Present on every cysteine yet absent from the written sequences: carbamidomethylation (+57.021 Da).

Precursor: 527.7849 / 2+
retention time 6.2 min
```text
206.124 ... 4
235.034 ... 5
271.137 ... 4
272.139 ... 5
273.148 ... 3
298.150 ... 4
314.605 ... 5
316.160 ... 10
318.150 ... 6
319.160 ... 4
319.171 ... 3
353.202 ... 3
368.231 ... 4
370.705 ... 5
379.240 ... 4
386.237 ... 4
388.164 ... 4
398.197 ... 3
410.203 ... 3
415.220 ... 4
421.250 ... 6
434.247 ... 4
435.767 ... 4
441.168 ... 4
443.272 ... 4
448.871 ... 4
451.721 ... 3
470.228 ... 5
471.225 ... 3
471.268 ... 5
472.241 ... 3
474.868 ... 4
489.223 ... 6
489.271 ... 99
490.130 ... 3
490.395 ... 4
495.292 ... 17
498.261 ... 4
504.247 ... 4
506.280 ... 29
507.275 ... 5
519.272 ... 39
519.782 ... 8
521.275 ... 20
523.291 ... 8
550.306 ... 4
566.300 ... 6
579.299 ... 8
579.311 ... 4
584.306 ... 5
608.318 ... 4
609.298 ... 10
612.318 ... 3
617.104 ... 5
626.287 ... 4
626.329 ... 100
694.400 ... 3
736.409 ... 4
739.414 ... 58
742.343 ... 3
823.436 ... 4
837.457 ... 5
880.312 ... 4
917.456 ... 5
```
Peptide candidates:
1. SGK[Carbamyl]LHGLSGR, 0.85
2. another sequence or form, 0.15
Calculated mass: 1053.5679 Da
Error: -12.0 ppm
Bond coverage: 5 of 9
Precursor neutral mass: 1053.555 Da
Order not fixed by the main ion series: S1-K3, G6-L7, G9-R10
Fragment assignments: y6 = 626.329; y5 = 489.271; y7 = 739.414; p-NH3 2+ = 519.272; y6-NH3 = 609.298; b3 = 316.160; int(LHGL) = 421.250; b5 = 566.300; y5-H2O = 471.268; y6-H2O = 608.318; b3-H2O = 298.150; y4-NH3 = 415.220; b7 = 736.409; b8 = 823.436; y3 = 319.171; y5-NH3 = 472.241

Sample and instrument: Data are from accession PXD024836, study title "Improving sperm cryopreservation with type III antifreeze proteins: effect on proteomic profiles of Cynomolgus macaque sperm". Conditions of this sample: organism: Macaca fascicularis; material: sperm. Cleavage enzyme: trypsin. Data were collected on timsTOF Pro.